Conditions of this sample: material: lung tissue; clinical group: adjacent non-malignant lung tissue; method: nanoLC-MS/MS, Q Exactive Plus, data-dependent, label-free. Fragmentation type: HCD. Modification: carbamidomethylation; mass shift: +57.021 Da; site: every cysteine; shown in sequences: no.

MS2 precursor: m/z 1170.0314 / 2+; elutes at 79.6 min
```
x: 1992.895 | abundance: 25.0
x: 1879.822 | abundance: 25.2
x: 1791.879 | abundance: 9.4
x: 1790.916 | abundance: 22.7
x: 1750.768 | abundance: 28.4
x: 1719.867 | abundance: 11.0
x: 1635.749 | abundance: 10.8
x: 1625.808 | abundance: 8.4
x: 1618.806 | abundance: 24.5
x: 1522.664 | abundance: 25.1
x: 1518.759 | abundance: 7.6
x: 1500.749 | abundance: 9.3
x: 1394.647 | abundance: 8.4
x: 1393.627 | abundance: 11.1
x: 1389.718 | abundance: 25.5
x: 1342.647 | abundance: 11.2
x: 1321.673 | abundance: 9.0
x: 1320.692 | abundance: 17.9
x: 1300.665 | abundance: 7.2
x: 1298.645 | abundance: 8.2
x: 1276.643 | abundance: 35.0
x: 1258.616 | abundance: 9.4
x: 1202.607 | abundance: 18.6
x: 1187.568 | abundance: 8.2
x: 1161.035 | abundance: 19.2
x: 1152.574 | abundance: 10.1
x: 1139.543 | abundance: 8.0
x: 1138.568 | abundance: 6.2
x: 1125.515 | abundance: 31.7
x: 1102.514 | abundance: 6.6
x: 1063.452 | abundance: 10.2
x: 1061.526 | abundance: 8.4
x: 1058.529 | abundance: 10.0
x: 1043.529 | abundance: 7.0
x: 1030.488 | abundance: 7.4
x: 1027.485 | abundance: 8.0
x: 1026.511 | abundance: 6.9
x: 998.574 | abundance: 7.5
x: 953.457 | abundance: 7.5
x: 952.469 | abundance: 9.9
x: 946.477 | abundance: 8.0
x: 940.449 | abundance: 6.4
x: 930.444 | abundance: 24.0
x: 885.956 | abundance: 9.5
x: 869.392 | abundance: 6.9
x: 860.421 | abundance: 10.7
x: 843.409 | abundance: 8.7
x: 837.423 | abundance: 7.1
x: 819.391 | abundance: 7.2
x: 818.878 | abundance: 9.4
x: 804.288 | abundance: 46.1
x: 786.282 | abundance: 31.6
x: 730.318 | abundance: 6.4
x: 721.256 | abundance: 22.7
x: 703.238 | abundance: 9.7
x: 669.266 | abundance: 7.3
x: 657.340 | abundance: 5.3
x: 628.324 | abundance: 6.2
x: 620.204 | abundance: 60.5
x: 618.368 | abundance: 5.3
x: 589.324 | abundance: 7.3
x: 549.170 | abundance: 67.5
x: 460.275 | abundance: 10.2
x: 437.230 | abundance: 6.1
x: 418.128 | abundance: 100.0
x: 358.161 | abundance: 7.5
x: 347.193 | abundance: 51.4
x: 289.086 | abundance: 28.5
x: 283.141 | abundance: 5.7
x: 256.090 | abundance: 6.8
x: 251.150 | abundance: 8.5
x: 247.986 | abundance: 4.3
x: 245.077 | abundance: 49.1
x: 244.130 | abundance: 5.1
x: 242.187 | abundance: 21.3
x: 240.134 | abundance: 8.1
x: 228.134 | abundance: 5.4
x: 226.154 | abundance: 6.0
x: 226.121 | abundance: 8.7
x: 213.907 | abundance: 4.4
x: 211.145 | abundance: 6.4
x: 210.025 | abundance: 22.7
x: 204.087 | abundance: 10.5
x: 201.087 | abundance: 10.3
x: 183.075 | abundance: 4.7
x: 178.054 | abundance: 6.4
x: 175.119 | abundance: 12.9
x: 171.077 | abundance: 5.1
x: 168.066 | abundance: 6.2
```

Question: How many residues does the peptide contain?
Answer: Peptide length = 20 residues.

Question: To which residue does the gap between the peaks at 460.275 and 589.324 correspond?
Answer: The two peaks differ by 129.049; this matches glutamate (E), residue mass 129.043.

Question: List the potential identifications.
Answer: [+42.0106]-MDEMATTQISKDELDELKEA (99%)

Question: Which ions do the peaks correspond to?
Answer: 201.087: y2-H2O; 242.187: int. LK; 244.130: int. KD; 245.077: int. DE; 289.086: b2; 347.193: y3; 358.161: int. DEL; 418.128: b3; 460.275: y4; 549.170: b4; 589.324: y5; 620.204: b5; 703.238: b6-H2O; 721.256: b6; 804.288: b7-H2O; 860.421: y15++; 946.477: y8; 952.469: y17-H2O++; 1063.452: b9; 1125.515: b19++; 1161.035: parent-H2O++; 1258.616: y11-H2O; 1276.643: y11; 1389.718: y12; 1500.749: y13-NH3; 1522.664: b13; 1618.806: y14; 1635.749: b14; 1719.867: y15; 1750.768: b15; 1790.916: y16; 1879.822: b16; 1992.895: b17

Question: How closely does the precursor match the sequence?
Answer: The error is -3.1 ppm relative to the theoretical m/z of 1170.0351.

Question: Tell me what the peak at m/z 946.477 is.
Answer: m/z 946.477 is labelled y8, which refers to the last 8 residues (ELDELKEA), charge 1+.

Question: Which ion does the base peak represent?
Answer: Identity of m/z 418.128: b3 - the first 3 residues (MDE), charge 1+.